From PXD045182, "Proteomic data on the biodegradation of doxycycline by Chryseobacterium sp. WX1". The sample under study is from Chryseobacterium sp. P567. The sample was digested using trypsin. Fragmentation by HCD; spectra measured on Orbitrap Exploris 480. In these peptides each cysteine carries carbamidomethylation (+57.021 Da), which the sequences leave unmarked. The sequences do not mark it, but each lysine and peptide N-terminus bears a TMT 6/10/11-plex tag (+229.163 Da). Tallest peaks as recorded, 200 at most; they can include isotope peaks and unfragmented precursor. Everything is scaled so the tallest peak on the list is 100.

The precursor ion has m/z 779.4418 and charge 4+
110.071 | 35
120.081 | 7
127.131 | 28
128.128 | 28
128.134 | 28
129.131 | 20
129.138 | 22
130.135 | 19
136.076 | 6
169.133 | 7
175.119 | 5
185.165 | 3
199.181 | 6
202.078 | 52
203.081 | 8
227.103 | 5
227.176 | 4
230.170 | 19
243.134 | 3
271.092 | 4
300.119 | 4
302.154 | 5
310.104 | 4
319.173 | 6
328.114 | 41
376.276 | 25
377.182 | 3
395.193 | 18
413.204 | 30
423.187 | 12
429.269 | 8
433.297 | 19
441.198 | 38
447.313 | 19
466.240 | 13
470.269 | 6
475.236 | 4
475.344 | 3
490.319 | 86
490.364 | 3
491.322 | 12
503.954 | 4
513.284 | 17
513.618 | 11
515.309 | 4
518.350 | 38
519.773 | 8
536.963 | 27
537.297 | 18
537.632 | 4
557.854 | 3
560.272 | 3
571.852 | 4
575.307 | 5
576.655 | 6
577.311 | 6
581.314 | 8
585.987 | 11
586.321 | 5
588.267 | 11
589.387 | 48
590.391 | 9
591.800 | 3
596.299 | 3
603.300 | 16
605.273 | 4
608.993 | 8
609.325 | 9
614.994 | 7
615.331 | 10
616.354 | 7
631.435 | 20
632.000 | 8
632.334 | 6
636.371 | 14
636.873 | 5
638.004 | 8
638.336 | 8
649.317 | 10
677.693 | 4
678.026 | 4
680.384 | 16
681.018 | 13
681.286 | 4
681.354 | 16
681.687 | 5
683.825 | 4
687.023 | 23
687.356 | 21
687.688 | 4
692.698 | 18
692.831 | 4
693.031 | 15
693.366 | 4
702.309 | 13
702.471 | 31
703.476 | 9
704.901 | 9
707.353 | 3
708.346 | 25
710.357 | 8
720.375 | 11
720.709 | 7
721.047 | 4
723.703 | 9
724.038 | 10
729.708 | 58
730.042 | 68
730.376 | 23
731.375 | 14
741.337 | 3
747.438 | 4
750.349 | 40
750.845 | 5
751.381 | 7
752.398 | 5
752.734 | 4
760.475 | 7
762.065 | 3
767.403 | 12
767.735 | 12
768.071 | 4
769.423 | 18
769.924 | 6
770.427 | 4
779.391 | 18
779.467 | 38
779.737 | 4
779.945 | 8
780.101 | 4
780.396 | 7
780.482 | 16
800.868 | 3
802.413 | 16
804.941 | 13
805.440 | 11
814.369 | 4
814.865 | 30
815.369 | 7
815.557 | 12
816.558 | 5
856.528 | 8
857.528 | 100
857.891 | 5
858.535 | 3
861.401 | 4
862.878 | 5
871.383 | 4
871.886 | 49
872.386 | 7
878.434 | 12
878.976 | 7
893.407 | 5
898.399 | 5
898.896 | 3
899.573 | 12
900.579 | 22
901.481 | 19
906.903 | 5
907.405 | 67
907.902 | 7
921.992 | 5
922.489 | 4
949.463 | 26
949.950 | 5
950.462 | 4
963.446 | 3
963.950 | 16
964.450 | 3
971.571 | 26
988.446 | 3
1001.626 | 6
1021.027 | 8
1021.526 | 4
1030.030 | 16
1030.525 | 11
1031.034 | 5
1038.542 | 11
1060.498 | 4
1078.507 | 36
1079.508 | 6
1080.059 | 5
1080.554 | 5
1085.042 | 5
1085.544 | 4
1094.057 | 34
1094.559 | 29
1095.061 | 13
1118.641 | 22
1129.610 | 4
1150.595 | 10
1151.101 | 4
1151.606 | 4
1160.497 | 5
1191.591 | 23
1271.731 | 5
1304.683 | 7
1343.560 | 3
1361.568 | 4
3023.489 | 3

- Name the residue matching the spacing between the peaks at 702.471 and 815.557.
  A residue mass of 113.084, that of leucine or isoleucine (L/I), matches the observed gap of 113.086.

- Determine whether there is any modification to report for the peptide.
  No, nothing to report.

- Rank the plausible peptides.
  {"KGSSPNIEHEAFSSEQIILVGGK": "high"}

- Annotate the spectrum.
  376.276 = y1+, 433.297 = y2+, 490.319 = y3+, 589.387 = y4+, 702.471 = y5+, 815.557 = y6+, 515.309 = b6++, 571.852 = b7++, 1271.731 = b8+, 636.371 = b8++, 704.901 = b9++, 470.269 = b9+++, 769.423 = b10++, 513.284 = b10+++, 804.941 = b11++, 536.963 = b11+++, 585.987 = b12+++, 921.992 = b13++, 614.994 = b13+++, 1030.030 = b15++, 687.023 = b15+++, 1094.057 = b16++, 729.708 = b16+++, 1150.595 = b17++, 767.403 = b17+++, 1021.027 = b15-H2O++, 110.071 = immonium H, 120.081 = immonium F, 230.170 = whole tag, 127.131 = reporter ion, 128.128 = reporter ion, 128.134 = reporter ion, 129.131 = reporter ion, 129.138 = reporter ion, 130.135 = reporter ion, 491.322 = y3+ iso1, 513.618 = b10+++ iso1, 537.297 = b11+++ iso1, 537.632 = b11+++ iso2, 586.321 = b12+++ iso1, 590.391 = y4+ iso1, 615.331 = b13+++ iso1, 636.873 = b8++ iso1, 687.356 = b15+++ iso1, 687.688 = b15+++ iso2, 703.476 = y5+ iso1, 730.042 = b16+++ iso1, 730.376 = b16+++ iso2, 767.735 = b17+++ iso1, 768.071 = b17+++ iso2, 769.924 = b10++ iso1, 770.427 = b10++ iso2, 805.440 = b11++ iso1, 816.558 = y6+ iso1, 922.489 = b13++ iso1, 1021.526 = b15-H2O++ iso1, 1030.525 = b15++ iso1, 1031.034 = b15++ iso2, 1094.559 = b16++ iso1, 1095.061 = b16++ iso2, 1151.101 = b17++ iso1, 1151.606 = b17++ iso2

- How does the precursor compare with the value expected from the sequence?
  m/z calculated: 779.4405. Resulting error: +1.7 ppm.

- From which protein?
  LysR family transcriptional regulator (EG352_20365, A0AAD0YZF8, Chryseobacterium indologenes), residues 145 to 167; number of other genes with the same peptide: 1.

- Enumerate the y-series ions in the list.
  y1, y2, y3, y4, y5 and y6.